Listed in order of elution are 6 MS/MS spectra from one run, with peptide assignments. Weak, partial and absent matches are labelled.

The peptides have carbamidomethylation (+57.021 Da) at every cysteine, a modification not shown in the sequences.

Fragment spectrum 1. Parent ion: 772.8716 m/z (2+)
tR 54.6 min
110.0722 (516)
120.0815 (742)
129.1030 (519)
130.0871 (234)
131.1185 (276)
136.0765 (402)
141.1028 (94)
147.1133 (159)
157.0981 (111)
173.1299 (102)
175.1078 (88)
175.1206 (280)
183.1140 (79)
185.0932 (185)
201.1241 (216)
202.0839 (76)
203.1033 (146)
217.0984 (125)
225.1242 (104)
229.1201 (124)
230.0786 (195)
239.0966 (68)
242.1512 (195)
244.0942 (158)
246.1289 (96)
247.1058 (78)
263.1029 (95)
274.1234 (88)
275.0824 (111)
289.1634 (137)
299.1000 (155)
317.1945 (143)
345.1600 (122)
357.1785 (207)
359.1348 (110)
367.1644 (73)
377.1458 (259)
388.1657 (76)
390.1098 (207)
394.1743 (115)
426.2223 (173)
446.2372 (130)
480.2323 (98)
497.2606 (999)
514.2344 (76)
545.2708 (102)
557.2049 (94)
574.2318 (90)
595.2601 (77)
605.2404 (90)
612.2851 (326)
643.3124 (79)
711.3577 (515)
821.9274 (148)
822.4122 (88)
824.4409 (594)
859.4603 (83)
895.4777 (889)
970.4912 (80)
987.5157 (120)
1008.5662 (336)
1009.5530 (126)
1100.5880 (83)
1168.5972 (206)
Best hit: FN(deam)NCLAIVDAHNR
Match confidence: strong
Interpreted peaks:
m/z 497.2606: y(4)
m/z 895.4777: y(8)
m/z 120.0815: Imm-F
m/z 824.4409: y(7)
m/z 110.0722: Imm-H
m/z 711.3577: y(6)
m/z 1008.5662: y(9)
m/z 612.2851: y(5)
m/z 175.1206: y(1)
m/z 377.1458: b(3)
m/z 390.1098: internal-N(deam)NC
m/z 1168.5972: y(10)
m/z 230.0786: internal-N(deam)N
m/z 426.2223: y(3)
m/z 289.1634: y(2)
m/z 345.1600: internal-CLA
m/z 275.0824: internal-NC
m/z 359.1348: b(3)-H2O
m/z 480.2323: y(4)-NH3
m/z 246.1289: internal-CL-CO
m/z 263.1029: b(2)
m/z 274.1234: internal-CL
m/z 595.2601: y(5)-NH3
m/z 388.1657: internal-NCL
m/z 202.0839: internal-N(deam)N-CO

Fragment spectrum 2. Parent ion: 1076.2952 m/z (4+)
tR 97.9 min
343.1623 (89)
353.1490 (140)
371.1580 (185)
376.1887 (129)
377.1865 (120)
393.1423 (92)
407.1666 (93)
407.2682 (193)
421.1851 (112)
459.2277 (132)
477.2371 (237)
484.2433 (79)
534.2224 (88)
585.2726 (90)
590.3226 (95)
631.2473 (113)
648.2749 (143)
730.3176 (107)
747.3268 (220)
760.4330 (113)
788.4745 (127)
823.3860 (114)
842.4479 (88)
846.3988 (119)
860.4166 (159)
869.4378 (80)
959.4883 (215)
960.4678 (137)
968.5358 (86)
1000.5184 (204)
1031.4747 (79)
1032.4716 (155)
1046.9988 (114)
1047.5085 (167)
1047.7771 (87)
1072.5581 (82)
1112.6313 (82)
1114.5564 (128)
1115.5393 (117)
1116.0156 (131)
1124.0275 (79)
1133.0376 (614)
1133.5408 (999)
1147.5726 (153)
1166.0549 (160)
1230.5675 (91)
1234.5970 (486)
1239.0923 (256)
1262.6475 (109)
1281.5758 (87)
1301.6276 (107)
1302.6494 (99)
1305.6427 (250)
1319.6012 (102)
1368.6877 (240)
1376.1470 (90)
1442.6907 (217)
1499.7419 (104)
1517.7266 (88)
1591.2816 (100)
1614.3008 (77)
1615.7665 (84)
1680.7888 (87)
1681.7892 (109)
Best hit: IPGSEYNVVINDYVPDAELRQEPVNESDRPDNPAVFIK as its M+3 isotope
Match confidence: weak
Interpreted peaks:
m/z 1368.6877: y(24)^2+
m/z 959.4883: b(9)
m/z 407.2682: y(3)
m/z 860.4166: b(8)
m/z 1114.5564: b(20)-NH3^2+
m/z 788.4745: y(7)
m/z 1262.6475: y(22)^2+
m/z 1301.6276: b(12)
m/z 1499.7419: y(26)^2+
m/z 1072.5581: b(10)
m/z 484.2433: b(5)
m/z 1614.3008: y(28)^2+

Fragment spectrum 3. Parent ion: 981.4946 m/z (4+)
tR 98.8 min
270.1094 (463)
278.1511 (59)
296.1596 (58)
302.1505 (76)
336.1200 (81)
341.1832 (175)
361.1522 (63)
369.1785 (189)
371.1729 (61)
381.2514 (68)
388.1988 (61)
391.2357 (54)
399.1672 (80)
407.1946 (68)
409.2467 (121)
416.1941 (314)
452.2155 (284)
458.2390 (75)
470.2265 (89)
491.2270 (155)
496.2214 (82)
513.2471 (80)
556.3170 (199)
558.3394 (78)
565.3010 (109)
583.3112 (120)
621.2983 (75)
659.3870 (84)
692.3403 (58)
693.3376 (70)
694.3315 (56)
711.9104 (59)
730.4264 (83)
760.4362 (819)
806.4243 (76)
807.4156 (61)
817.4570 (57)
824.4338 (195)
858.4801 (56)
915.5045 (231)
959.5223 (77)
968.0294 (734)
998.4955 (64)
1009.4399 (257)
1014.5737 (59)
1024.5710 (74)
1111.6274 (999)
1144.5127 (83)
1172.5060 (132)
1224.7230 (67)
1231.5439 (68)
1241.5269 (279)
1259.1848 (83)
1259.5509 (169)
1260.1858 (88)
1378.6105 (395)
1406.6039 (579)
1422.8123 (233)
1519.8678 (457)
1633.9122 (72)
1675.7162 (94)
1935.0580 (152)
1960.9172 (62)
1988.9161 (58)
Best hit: TRAEYAN(-nh3)GYYSFPGDVTLPGFNPPTIPVGGAATGTRPK
Match confidence: moderate
Interpreted peaks:
m/z 1111.6274: y(12)
m/z 760.4362: y(16)^2+
m/z 968.0294: y(20)^2+
m/z 1406.6039: b(12)
m/z 270.1094: internal-PGD
m/z 1519.8678: y(16)
m/z 1378.6105: a(12)
m/z 416.1941: internal-PGFN
m/z 1241.5269: b(11)-H2O
m/z 1009.4399: b(9)
m/z 1422.8123: y(15)
m/z 915.5045: y(10)
m/z 556.3170: y(12)^2+
m/z 369.1785: internal-PGDV
m/z 1259.5509: b(11)
m/z 1935.0580: y(20)
m/z 1172.5060: b(10)
m/z 409.2467: internal-PPTI
m/z 583.3112: internal-PGDVTL
m/z 1675.7162: b(15)
m/z 470.2265: internal-PGDVT
m/z 659.3870: y(6)
m/z 1144.5127: a(10)
m/z 1259.1848: y(26)^2+
m/z 730.4264: y(7)
m/z 496.2214: b(9)-H2O^2+
m/z 513.2471: internal-PGFNP
m/z 558.3394: y(5)
m/z 959.5223: y(20)-NH3^2+
m/z 302.1505: b(5)-H2O^2+
m/z 458.2390: b(4)
m/z 621.2983: b(5)
m/z 1024.5710: y(21)^2+
m/z 1633.9122: y(17)
m/z 1231.5439: a(11)
m/z 1224.7230: y(13)
m/z 1960.9172: a(18)
m/z 278.1511: internal-PPT-H2O
m/z 1014.5737: y(11)
m/z 711.9104: y(15)^2+
m/z 296.1596: internal-PPT
m/z 1988.9161: b(18)
m/z 692.3403: b(6)
m/z 817.4570: y(17)^2+
m/z 858.4801: y(9)

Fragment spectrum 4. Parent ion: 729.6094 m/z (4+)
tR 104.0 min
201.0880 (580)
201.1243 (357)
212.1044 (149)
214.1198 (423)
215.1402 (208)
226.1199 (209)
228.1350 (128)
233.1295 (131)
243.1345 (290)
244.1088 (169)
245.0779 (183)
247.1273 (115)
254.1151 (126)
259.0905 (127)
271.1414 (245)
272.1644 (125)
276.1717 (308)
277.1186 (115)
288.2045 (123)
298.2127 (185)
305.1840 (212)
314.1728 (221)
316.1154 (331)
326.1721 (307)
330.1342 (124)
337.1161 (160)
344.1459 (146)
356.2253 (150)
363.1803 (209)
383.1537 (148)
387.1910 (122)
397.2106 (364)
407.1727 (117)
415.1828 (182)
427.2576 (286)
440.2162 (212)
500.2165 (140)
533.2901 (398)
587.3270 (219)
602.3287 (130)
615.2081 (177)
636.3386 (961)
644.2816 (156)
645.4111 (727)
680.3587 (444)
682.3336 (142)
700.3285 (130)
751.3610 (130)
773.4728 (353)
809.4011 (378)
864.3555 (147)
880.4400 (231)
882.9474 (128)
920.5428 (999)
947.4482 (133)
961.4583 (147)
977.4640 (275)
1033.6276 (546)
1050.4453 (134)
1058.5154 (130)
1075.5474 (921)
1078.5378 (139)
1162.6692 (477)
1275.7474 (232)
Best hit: no peptide assigned

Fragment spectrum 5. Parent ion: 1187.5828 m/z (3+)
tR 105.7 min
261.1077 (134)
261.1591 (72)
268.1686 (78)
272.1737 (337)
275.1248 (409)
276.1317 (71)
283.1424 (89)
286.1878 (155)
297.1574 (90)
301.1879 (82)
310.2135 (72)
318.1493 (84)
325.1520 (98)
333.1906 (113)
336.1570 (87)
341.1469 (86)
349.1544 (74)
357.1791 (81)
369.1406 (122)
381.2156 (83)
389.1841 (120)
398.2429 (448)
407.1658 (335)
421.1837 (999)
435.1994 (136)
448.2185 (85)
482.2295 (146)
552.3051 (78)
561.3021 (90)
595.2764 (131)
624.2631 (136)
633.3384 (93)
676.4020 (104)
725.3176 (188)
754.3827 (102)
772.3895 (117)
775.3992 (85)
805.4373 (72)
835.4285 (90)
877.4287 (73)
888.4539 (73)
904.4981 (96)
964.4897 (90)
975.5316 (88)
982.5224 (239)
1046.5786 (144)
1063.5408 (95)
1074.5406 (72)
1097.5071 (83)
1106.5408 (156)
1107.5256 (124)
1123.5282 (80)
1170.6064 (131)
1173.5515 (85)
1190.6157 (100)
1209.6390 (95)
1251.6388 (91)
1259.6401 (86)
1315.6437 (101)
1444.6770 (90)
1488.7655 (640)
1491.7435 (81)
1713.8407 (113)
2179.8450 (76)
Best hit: KQGTEDLPLPQYMSDAASGMDLYAAVESDLTLK as its M+3 isotope
Match confidence: weak
Interpreted peaks:
m/z 982.5224: b(9)
m/z 286.1878: a(3)
m/z 1046.5786: y(10)
m/z 772.3895: b(7)
m/z 754.3827: b(7)-H2O
m/z 1190.6157: b(11)-NH3
m/z 904.4981: y(8)
m/z 1209.6390: y(11)
m/z 297.1574: b(3)-NH3
m/z 975.5316: y(9)
m/z 805.4373: y(7)

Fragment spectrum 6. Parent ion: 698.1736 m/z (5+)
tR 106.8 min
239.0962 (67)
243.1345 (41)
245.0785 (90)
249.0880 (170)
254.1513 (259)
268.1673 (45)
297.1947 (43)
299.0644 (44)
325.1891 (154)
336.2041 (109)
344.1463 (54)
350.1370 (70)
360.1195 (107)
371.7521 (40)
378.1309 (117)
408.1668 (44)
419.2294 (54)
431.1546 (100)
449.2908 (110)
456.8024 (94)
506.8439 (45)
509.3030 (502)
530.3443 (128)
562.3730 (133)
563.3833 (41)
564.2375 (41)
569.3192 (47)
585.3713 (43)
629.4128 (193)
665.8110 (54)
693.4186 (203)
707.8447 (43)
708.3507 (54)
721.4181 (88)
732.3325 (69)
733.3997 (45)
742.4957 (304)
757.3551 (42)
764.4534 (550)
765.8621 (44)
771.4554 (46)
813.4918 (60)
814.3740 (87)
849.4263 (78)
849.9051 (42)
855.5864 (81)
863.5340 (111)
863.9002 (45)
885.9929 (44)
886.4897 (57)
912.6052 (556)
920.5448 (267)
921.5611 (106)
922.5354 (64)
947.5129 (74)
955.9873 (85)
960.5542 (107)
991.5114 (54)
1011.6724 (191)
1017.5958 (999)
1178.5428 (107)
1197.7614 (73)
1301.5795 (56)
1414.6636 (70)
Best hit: TKPSYTDKYDMLSLATEVDEWVGILVNLKR as its M+2 isotope
Match confidence: strong
Interpreted peaks:
m/z 912.6052: y(8)
m/z 742.4957: y(6)
m/z 629.4128: y(5)
m/z 1011.6724: y(9)
m/z 530.3443: y(4)
m/z 456.8024: y(8)^2+
m/z 721.4181: y(12)^2+
m/z 855.5864: y(7)
m/z 849.4263: b(15)-NH3^2+
m/z 1197.7614: y(10)
m/z 886.4897: y(15)^2+ 13C
m/z 665.8110: b(11)^2+
m/z 344.1463: internal-EVD
m/z 885.9929: y(15)^2+
m/z 765.8621: b(13)^2+
m/z 757.3551: b(13)-NH3^2+
m/z 564.2375: internal-PSYTD
m/z 371.7521: y(6)^2+

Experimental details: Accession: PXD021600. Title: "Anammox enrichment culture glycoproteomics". Organisms in this study: Candidatus Kuenenia stuttgartensis and Candidatus Brocadia sapporoensis. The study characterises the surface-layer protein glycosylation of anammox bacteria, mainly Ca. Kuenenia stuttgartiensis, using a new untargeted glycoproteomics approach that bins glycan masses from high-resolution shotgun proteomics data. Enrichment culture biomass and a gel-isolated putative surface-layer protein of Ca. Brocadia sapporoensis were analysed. Sample conditions: material: enrichment culture biomass. Digestion protease: trypsin. Recorded with HCD fragmentation (instrument: Q Exactive).